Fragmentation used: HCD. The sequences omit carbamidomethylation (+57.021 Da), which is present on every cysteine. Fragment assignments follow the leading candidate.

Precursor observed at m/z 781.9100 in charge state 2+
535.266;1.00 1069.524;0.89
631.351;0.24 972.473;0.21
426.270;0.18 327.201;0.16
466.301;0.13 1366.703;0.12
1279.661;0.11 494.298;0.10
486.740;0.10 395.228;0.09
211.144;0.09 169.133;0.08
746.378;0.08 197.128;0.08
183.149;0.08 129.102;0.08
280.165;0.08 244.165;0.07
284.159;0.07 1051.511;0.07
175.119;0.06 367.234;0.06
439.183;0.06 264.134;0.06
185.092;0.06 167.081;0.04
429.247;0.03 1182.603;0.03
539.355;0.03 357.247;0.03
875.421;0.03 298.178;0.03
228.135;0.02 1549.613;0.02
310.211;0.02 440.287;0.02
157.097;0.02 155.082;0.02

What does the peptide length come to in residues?
16 residues long.

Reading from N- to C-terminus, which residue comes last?
Arginine (R).

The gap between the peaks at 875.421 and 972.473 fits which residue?
The spacing comes out at 97.052. That corresponds to proline (P), residue mass 97.053.

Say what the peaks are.
y1: 175.119
y7: 631.351
y8: 746.378
y9: 875.421
y10: 972.473
y10²⁺: 486.740
y11: 1069.524
y11²⁺: 535.266
y12: 1182.603
y13: 1279.661
y14: 1366.703
b2: 197.128
b3: 284.159
b5: 494.298
y11-H2O: 1051.511
a2: 169.133
a5: 466.301
internal PS-CO: 157.097
internal PS-H2O: 167.081
internal PL-CO: 183.149
internal PS: 185.092
internal PL: 211.144
internal GGL: 228.135
internal SPL-H2O: 280.165
internal SPL: 298.178
internal PSPL: 395.228
internal PPED: 439.183

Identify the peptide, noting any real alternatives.
VPSPLPPEDAGTGGLR
P(correct): 99%
Other possibilities: n/a